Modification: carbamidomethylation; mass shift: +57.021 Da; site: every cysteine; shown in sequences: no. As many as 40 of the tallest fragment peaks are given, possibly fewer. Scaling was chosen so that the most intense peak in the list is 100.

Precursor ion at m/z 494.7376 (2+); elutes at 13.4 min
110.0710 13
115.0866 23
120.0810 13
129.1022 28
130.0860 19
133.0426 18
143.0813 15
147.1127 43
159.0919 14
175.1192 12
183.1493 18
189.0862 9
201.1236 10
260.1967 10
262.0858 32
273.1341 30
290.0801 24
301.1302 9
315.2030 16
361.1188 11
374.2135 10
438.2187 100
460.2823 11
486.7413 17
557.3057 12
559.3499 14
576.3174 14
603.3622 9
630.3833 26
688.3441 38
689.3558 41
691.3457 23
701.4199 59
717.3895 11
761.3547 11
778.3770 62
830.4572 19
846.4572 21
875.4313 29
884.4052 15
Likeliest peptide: NWMQNPAK 98%
Mods: none; Molecular formula: C43H65N13O12S; Order taken from the database: N1-W2, Q4-N5, P6-A7
Fragment matches:
129.1022: y1-18
130.0860: y1-17
147.1127: y1
159.0919: imm W
201.1236: y2-17
273.1341: a2
301.1302: b2
315.2030: y3
557.3057: y5
688.3441: y6

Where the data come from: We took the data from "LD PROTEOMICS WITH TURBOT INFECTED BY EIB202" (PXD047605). The specimen is from Scophthalmus maximus. Sample conditions: material: liver lipid droplets; time: 48 hours post-injection; treatment: PBS injection (control). Proteolysis: trypsin. Spectra were acquired by HCD fragmentation; the instrument was Q Exactive HF.